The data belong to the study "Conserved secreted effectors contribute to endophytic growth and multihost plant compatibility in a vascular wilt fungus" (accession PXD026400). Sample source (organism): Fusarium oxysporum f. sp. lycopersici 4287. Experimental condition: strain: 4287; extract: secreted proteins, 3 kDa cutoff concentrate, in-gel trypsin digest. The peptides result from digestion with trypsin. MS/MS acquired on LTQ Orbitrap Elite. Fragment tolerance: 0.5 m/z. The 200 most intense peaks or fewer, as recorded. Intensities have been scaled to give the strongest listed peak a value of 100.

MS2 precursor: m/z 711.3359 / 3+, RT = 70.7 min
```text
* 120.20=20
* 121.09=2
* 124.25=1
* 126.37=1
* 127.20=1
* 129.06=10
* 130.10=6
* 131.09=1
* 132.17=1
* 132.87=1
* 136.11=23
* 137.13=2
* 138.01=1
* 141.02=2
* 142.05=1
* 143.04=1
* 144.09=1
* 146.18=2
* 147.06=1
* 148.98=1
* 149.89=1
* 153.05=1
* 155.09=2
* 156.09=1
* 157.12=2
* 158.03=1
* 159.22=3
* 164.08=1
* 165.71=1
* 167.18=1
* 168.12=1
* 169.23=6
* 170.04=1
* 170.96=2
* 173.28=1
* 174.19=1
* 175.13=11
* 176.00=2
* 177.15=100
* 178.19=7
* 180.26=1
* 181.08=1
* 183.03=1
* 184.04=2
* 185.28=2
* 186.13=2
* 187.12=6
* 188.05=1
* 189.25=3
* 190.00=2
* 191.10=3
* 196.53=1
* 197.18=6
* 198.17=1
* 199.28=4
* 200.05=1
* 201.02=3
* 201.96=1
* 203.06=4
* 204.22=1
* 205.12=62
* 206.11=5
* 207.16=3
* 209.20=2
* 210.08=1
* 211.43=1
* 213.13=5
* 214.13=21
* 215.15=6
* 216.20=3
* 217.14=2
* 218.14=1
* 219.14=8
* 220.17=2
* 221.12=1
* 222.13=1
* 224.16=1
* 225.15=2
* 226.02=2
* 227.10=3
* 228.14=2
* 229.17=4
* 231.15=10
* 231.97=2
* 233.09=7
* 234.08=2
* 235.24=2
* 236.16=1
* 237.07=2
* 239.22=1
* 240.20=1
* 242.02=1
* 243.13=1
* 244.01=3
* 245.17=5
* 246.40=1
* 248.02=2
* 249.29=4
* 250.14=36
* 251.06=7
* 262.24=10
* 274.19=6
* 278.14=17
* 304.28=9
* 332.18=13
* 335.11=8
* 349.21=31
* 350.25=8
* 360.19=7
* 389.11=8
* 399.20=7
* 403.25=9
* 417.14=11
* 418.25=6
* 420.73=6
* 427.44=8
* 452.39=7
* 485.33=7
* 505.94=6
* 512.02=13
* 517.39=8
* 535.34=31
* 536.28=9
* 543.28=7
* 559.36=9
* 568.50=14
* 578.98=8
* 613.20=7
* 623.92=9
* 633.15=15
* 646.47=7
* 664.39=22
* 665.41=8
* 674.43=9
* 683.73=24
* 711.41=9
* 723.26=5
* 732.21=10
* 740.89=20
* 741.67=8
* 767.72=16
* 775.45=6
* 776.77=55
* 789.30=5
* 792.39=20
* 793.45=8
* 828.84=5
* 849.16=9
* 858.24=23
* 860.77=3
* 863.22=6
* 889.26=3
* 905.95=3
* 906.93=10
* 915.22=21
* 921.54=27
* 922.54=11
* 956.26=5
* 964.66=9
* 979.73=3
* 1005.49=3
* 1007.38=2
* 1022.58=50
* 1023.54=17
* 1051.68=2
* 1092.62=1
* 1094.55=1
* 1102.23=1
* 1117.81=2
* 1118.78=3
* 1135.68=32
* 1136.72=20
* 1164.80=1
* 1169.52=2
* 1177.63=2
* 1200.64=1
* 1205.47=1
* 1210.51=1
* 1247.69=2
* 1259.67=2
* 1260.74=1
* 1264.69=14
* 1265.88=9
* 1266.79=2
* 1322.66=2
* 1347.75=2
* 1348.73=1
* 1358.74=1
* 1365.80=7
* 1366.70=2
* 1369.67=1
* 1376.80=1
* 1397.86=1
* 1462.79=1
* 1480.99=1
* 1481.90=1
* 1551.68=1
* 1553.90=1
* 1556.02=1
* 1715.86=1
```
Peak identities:
- y1, 175.13
- y2, 262.24
- y3, 349.21
- y4, 535.34
- y5, 664.39
- y6, 792.39
- y7, 921.54
- y8, 1022.58
- y9, 1135.68
- y9 2+, 568.50
- y10, 1264.69
- y10 2+, 633.15
- y11, 1365.80
- y11 2+, 683.73
- y12 2+, 740.89
- y13 2+, 776.77
- y14 2+, 858.24
- y15 2+, 915.22
- y16 2+, 964.66
- b2, 205.12
- b3, 304.28
- b17 2+, 979.73
- y2-NH3, 245.17
- y3-NH3, 332.18
- y4-H2O, 517.39
- y6-NH3, 775.45
- y8-NH3, 1005.49
- y9-H2O 2+, 559.36
- y10-H2O 2+, 623.92
- y11-H2O, 1347.75
- y11-H2O 2+, 674.43
- y14-H2O 2+, 849.16
- b2-H2O, 187.12
- a2, 177.15
- y8 2+ or y13-H2O 3+, 512.02
- imm. F, 120.20
- imm. Y, 136.11
- imm. W, 159.22
- y3 isotope, 350.25
- y4 isotope, 536.28
- y5 isotope, 665.41
- y6 isotope, 793.45
- y7 isotope, 922.54
- y8 isotope, 1023.54
- y9 isotope, 1136.72
- y10 isotope, 1265.88
- y11-H2O isotope, 1348.73
- y11 isotope, 1366.70
Suggested sequence: GFVNYADTELTEKEWSSR
Chance of being right: 0.99
Elemental formula: C94H138N24O33; Calculated monoisotopic mass: 2130.9858 Da; Mass error: +0.0 ppm; Bond coverage: 16 of 17; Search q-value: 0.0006; Source protein: FAD-binding PCMH-type domain-containing protein (FOXG_03535, A0A0J9ULH8); Protein positions: 450-467; Observed mass: 2130.986 Da; Residues the ladder does not order: G1-F2